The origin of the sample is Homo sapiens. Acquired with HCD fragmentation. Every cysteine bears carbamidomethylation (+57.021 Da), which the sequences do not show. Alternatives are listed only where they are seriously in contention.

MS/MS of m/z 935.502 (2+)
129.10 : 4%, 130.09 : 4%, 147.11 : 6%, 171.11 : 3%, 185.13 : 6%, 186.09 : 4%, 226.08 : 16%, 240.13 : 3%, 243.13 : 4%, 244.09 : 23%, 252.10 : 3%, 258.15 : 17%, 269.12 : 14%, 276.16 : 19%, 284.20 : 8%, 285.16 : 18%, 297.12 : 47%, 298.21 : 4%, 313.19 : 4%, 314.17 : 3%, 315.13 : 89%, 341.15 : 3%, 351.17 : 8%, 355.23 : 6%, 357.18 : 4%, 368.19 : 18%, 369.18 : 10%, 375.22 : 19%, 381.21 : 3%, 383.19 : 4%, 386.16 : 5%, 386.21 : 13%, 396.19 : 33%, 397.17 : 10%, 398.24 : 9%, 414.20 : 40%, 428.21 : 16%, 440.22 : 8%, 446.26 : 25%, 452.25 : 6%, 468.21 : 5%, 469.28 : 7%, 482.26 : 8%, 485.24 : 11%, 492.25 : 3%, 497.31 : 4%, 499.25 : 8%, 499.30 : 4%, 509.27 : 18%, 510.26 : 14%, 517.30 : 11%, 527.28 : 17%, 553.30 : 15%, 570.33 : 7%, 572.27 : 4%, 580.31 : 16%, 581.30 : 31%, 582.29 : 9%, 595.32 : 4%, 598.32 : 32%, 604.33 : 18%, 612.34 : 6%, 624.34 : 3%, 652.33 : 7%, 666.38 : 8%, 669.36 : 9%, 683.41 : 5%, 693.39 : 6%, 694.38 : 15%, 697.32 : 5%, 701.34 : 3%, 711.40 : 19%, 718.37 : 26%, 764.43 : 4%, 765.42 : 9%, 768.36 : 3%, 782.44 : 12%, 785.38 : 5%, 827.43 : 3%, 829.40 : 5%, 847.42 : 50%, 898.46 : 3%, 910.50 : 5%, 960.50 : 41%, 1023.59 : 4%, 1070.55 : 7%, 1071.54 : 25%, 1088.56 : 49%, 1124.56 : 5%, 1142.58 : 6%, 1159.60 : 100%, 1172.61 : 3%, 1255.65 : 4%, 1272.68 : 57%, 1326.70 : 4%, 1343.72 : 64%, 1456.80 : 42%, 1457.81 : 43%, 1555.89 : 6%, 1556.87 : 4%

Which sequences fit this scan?
ENAVLALAQIENSAAVQ(+0.98)K
Match confidence: secure
Alternative assignments: none

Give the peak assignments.
129.10: y1-H2O | 130.09: y1-NH3 | 147.11: y1 | 171.11: int. AV | 185.13: int. LA | 186.09: int. NA | 226.08: b2-H2O | 243.13: int. IE | 244.09: b2 | 258.15: y2-H2O | 276.16: y2 | 284.20: int. AVL | 285.16: int. NAV | 297.12: b3-H2O | 298.21: int. LAL | 313.19: int. LAQ | 315.13: b3 | 355.23: int. AVLA | 357.18: int. IEN | 375.22: y3 | 396.19: b4-H2O | 397.17: b4-NH3 | 398.24: int. NAVL | 414.20: b4 | 446.26: y4 | 485.24: int. QIEN | 509.27: b5-H2O | 510.26: b5-NH3 | 517.30: y5 | 527.28: b5 | 570.33: a6 | 581.30: b6-NH3 | 598.32: b6 | 604.33: y6 | 683.41: a7 | 693.39: b7-H2O | 694.38: b7-NH3 | 701.34: y7-NH3 | 711.40: b7 | 718.37: y7 | 764.43: b8-H2O | 765.42: b8-NH3 | 782.44: b8 | 847.42: y8 | 910.50: b9 | 960.50: y9 | 1023.59: b10 | 1070.55: y10-H2O | 1071.54: y10-NH3 | 1088.56: y10 | 1142.58: y11-NH3 | 1159.60: y11 | 1255.65: y12-NH3 | 1272.68: y12 | 1343.72: y13 | 1456.80: y14 | 1457.81: y14 isotope

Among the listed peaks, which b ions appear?
b2, b3, b4, b5, b6, b7, b8, b9 and b10.

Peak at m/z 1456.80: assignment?
The signal at m/z 1456.80 is annotated y14: the last 14 residues (LALAQIENSAAVQK), charge 1+.

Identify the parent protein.
Guanylate-binding protein 1 (GBP1, P32455), residues 313 to 330; number of other genes with the same peptide: 1.